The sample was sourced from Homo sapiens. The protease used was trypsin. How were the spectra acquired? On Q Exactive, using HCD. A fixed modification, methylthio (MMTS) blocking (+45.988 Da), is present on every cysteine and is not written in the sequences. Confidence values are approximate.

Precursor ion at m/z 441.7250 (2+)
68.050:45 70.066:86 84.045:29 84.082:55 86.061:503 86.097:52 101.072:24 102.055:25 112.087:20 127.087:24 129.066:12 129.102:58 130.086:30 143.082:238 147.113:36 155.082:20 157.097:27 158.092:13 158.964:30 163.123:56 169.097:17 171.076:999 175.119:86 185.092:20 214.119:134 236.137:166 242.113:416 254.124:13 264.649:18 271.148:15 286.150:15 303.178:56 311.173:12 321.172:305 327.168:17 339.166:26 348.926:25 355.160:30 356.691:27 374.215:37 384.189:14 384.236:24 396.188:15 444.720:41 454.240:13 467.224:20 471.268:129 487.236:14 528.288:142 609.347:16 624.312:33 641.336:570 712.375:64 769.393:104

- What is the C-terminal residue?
  Arginine (R)

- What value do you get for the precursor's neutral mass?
  Computed: 881.435 Da. Method: (m/z − 1.00728) × 2.

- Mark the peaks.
  175.119 -> y1 +R | 303.178 -> y2 +Q | 641.336 -> y6 | 321.172 -> y6(2+) | 242.113 -> b3 +SGP | 339.166 -> b4 +P | 158.092 -> y1-17 | 286.150 -> y2-17 | 624.312 -> y6-17 | 214.119 -> a3 | 311.173 -> a4 | 467.224 -> internal PPGSQ | 70.066 -> imm. P | 84.045 -> imm. Q-17 | 101.072 -> imm. Q | 112.087 -> imm. R-17

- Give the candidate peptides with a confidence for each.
  SGPPPGSQR, probability 90%

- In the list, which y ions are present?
  y1, y2 and y6.

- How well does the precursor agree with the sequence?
  With a calculated m/z of 441.7250, the error comes to -0.1 ppm.

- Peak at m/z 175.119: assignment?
  Assignment for m/z 175.119: y1, i.e. the last residue (R), charge 1+.